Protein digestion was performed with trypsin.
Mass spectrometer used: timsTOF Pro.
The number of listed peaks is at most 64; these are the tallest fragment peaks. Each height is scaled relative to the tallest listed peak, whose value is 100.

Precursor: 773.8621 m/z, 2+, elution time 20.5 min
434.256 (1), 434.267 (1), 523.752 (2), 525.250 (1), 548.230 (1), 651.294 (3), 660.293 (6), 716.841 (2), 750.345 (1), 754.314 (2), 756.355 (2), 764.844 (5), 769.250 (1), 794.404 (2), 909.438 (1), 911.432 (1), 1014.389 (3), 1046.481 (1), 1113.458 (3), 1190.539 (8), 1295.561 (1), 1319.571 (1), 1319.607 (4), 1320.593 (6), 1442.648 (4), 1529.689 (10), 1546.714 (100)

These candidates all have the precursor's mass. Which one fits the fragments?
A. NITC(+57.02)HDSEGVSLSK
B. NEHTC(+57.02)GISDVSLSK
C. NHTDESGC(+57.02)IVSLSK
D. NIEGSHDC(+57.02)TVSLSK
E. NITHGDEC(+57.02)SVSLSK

D: NIEGSHDC(+57.02)TVSLSK.

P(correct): 0.99
Fragment assignments:
y4 434.256
y9 2+ 523.752
b10-H2O 2+ 548.230
y12-H2O 2+ 651.294
y12 2+ 660.293
y13 2+ 716.841
p-H2O 2+ 764.844
y7 794.404
y8 909.438
b9 1014.389
y9 1046.481
b10 1113.458
y11 1190.539
b12-H2O 1295.561
y12 1319.607
p 1546.714